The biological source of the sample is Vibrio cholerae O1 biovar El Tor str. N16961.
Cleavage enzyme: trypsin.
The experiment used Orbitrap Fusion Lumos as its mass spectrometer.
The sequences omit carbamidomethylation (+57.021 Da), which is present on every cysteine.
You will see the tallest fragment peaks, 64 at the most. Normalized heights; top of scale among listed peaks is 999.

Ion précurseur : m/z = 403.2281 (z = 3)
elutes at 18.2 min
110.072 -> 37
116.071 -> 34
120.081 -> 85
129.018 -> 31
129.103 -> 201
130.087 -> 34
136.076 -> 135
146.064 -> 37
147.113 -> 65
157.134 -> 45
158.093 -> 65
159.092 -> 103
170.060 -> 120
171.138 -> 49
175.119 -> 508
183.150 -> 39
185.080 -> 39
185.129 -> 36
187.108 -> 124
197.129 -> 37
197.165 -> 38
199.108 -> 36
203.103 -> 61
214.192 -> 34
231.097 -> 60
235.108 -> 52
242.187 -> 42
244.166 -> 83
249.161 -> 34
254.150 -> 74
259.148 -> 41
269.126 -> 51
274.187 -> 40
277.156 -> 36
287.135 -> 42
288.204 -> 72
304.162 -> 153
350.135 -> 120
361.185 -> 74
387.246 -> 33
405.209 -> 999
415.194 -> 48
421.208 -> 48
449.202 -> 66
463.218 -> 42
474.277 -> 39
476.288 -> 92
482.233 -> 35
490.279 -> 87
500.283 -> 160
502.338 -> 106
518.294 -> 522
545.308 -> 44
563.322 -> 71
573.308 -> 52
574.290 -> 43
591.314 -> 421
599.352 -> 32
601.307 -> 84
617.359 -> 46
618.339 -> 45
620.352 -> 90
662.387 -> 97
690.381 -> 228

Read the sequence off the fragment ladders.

The neutral mass is 1206.662 Da for the 3+ precursor at m/z 403.2281.

Stepping through the y ions from the C-terminus, beginning from water plus a proton (19.018):
y1 175.119: +156.101 = R
y2 304.162: +129.043 = E
y3 405.209: +101.047 = T
y4 518.294: +113.085 = L/I
y5 617.359: +99.065 = V
Mass difference, last y ion to MH+: 590.31 = a gap, left open

b fragments, read from the N-terminus, starting with one proton (1.007):
b2 242.187: +241.180 = a gap (could be K + L/I, in either order)
b4 476.288: +234.101 = a gap (could be A + Y, or F + S, or H + P, in either order)
b5 591.314: +115.026 = D
b6 690.381: +99.067 = V

These singly charged ions give only part of the sequence: [241.180][234.101]DVLTER. I and L are not distinguished.

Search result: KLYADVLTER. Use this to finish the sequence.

241.180 Da is KL, whose residues add up to 241.179.
234.101 Da is YA, whose residues add up to 234.100.
Its calculated mass is 1206.661 Da, and the precursor gives 1206.662.

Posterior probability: 0.99
Assigned peaks: 136.076 (imm(Y)); 158.093 (y1-NH3+); 175.119 (y1+); 203.103 (internal-TE-CO); 214.192 (a2+); 231.097 (internal-TE); 235.108 (internal-YA); 242.187 (b2+); 249.161 (internal-LY-CO); 277.156 (internal-LY); 287.135 (y2-NH3+); 304.162 (y2+); 350.135 (internal-YAD); 405.209 (y3+); 449.202 (internal-YADV); 463.218 (internal-LYAD); 476.288 (b4+); 500.283 (y4-H2O+); 518.294 (y4+); 563.322 (a5+); 573.308 (b5-H2O+); 574.290 (b5-NH3+); 591.314 (b5+); 599.352 (y5-H2O+); 617.359 (y5+); 662.387 (a6+); 690.381 (b6+)